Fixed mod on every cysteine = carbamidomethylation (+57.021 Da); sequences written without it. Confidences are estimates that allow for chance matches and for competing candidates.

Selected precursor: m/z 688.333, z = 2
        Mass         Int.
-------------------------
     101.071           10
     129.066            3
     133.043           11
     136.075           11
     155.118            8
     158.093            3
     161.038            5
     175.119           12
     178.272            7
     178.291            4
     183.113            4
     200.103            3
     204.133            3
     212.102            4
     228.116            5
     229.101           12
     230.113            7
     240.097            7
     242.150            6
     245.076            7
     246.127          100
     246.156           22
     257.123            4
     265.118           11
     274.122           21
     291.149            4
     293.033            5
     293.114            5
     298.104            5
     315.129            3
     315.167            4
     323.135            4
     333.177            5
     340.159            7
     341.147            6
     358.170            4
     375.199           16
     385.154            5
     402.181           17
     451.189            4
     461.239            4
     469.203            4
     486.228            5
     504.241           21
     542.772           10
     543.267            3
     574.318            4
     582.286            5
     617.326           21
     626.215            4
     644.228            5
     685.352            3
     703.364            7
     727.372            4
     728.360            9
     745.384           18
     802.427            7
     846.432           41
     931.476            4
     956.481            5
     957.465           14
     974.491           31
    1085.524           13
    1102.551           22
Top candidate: CLQQTQIEEAR
Certainty: firm
PTMs: only the fixed ones
Calculated monoisotopic mass: 1374.6562 Da
Share of listed intensity explained: 71%
Bonds covered: 9 of 10
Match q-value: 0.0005
Taxon: Homo sapiens
Precursor neutral mass: 1374.651 Da
Termini: one end was not made by the enzyme
Order not fixed by the main ion series: C1-L2
Interpreted peaks: 101.071 (imm Q) | 133.043 (a1) | 158.093 (y1-NH3) | 175.119 (y1) | 212.102 (int. QT-H2O) | 230.113 (int. QT) | 242.150 (int. LQ) | 246.127 (a2) | 246.156 (y2) | 257.123 (int. QQ) | 274.122 (b2) | 358.170 (y3-NH3) | 375.199 (y3) | 385.154 (b3-NH3) | 402.181 (b3) | 486.228 (y4-H2O) | 504.241 (y4) | 542.772 (y9-H2O 2+) | 543.267 (y9-NH3 2+) | 617.326 (y5) | 727.372 (y6-H2O) | 728.360 (y6-NH3) | 745.384 (y6) | 846.432 (y7) | 956.481 (y8-H2O) | 957.465 (y8-NH3) | 974.491 (y8) | 1085.524 (y9-NH3) | 1102.551 (y9)

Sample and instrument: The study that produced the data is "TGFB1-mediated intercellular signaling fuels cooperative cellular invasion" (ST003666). The biological material was derived from Homo sapiens. Sample details: material: conditioned medium; strain: follower subpopulation. The digesting enzyme was trypsin. MS2 spectra: HCD, acquired on Thermo Orbitrap Fusion Lumos Tribrid.